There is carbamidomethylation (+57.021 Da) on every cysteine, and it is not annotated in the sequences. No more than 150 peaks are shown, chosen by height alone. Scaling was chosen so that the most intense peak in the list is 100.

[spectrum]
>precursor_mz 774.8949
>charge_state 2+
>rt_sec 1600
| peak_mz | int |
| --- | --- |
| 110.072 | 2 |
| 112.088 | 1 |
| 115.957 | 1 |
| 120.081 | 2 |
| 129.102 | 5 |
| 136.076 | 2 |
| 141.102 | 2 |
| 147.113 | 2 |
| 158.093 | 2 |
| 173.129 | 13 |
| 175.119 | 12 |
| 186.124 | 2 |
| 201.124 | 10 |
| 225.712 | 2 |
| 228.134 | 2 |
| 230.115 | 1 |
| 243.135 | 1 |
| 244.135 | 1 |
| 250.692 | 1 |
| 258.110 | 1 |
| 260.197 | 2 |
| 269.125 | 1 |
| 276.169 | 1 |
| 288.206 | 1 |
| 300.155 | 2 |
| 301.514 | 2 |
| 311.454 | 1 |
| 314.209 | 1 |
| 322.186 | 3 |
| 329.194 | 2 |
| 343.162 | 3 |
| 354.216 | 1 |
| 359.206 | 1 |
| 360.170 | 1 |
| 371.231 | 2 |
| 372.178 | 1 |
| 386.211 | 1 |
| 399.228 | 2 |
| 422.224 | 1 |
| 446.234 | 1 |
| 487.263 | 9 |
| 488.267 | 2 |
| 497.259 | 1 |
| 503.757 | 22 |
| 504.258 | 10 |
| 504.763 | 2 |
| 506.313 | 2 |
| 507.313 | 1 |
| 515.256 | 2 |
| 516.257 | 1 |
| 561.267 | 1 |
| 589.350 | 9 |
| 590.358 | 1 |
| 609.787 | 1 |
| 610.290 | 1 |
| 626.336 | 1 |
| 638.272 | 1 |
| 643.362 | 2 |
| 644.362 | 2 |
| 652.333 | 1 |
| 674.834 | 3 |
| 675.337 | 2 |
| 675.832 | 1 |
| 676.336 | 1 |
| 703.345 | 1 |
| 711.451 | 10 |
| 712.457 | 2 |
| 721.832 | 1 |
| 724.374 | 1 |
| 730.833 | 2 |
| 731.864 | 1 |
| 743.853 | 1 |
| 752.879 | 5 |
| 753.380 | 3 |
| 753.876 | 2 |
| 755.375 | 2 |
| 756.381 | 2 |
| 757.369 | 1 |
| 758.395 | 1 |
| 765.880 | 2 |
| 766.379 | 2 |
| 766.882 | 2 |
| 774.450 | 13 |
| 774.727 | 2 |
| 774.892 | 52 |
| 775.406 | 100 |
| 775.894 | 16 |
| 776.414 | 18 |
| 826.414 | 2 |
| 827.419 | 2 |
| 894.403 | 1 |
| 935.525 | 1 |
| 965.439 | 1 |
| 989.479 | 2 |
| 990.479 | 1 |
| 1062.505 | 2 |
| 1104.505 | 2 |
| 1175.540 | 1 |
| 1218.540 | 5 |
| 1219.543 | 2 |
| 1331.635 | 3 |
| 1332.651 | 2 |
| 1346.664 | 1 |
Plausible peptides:
* TVINDYAERPNTR	very strong, 99%
Modified residues: none | Matched intensity: 43% | Bonds covered: 10 of 12 | From protein: Succinate dehydrogenase hydrophobic membrane anchor subunit (OGH68_22590, A0ABY6IAD7) | Location: 116-128 | Taxon: Streptomyces peucetius | Measured neutral mass: 1547.775 Da | Order not shown by the fragments: A7-E8, P10-N11
Identified fragments:
112.088 immonium R-NH3
136.076 immonium Y
158.093 y1-NH3+
173.129 a2+
175.119 y1+
201.124 b2+
228.134 int IN
276.169 y2+
314.209 b3+
343.162 int IND
422.224 y7++
487.263 y4+
488.267 y4+ isotope
503.757 y8++
504.258 y8++ isotope
504.763 y8++ 2nd isotope
561.267 y9++
609.787 y10-NH3++
610.290 y10-NH3++ isotope
626.336 y5-NH3+
643.362 y5+
644.362 y5+ isotope
674.834 y11++
675.337 y11++ isotope
724.374 y12++
755.375 y6-NH3+
756.381 y6-NH3+ isotope
765.880 precursor-H2O++
766.379 precursor-NH3++
766.882 precursor-NH3++ isotope
774.892 precursor++
826.414 y7-NH3+
827.419 y7-NH3+ isotope
989.479 y8-NH3+
990.479 y8-NH3+ isotope
1062.505 b9+
1104.505 y9-NH3+
1218.540 y10-NH3+
1219.543 y10-NH3+ isotope
1331.635 y11-NH3+

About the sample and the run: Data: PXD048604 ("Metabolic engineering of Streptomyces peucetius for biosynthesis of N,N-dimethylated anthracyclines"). The sample was prepared from Streptomyces peucetius subsp. caesius. Digestion enzyme: trypsin. MS/MS on Q Exactive HF, fragmentation by HCD.